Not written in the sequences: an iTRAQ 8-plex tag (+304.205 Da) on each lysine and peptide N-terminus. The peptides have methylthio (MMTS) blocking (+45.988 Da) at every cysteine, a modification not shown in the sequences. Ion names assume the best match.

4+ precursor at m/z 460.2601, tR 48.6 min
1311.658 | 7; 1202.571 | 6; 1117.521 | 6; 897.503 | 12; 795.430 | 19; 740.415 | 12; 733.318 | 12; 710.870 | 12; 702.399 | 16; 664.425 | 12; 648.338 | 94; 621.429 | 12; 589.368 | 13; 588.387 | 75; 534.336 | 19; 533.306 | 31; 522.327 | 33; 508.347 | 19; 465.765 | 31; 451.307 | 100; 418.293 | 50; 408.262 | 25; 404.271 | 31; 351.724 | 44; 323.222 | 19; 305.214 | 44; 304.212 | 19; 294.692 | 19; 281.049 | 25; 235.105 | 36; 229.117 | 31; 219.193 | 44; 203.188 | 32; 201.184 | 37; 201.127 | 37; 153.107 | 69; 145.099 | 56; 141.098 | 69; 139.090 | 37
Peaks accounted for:
y2+ +HK: 588.387
y2++: 294.692
y4++ +LN: 408.262
y5++ +D: 465.765
y9++: 710.870
b1+ +L: 418.293
b3+ +DD: 648.338
b4+ +F: 795.430
intact tag: 305.214
Best match: LDDFLDLNHK
Reliability: 99%
Modified residues: only the fixed ones | Mass error: -4.5 ppm | Intensity explained: 29% | Bond coverage: 6 of 9 | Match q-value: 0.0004 | Protein's organism: Homo sapiens | Precursor neutral mass: 1837.011 Da | Order not shown by the fragments: L7-N8, H9-K10

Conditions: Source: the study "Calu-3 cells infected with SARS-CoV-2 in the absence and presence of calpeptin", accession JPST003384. The sample derives from Homo sapiens. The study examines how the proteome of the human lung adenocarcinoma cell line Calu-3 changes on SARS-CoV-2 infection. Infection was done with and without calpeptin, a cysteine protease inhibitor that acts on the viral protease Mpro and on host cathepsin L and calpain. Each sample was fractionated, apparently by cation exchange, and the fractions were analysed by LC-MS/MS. Protease for the digest: trypsin. The data come from TripleTOF 5600.